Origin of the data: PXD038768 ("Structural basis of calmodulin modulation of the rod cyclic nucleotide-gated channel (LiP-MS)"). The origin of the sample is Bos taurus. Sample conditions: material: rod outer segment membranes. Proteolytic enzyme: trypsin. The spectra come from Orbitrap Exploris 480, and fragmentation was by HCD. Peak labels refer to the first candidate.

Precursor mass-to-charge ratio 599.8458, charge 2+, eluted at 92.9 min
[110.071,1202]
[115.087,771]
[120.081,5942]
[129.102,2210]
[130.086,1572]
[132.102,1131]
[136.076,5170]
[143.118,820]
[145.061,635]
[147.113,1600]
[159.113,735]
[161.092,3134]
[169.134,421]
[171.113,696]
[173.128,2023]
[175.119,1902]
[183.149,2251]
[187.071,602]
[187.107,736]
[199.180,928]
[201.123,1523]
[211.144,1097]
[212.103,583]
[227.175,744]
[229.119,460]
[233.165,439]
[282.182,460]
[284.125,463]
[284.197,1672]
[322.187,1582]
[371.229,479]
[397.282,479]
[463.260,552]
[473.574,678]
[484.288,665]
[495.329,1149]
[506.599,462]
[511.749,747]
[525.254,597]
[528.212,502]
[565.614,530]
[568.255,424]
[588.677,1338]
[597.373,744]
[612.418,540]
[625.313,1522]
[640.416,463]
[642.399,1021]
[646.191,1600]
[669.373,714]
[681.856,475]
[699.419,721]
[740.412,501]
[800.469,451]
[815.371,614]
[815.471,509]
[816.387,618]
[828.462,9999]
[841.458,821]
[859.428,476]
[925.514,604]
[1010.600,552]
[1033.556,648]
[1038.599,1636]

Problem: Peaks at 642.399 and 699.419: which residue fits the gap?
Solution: The distance between the peaks is 57.020, which fits the residue mass of glycine (G), 57.021.

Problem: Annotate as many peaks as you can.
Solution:
imm(F) 120.081
y2 161.092
internal PIA 282.182
internal GEP 284.125
y4 371.229
b9++ 463.260
b5 495.329
b6 642.399
b7 699.419
a8 800.469
b8 828.462
b9 925.514
a10 1010.600
b10 1038.599

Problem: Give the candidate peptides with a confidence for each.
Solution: KGPLVFGEPIAA
ID confidence: high

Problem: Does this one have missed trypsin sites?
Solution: The enzyme failed to cut after K1, giving a count of 1.

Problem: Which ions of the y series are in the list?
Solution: y2 and y4.

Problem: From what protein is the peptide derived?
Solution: Dihydropyrimidinase-related protein 1 (CRMP1, A0AAA9TEG5), residues 384 to 395.

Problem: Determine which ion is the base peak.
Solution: m/z 828.462 is assigned as b8, that is, the first 8 residues (KGPLVFGE), charge 1+.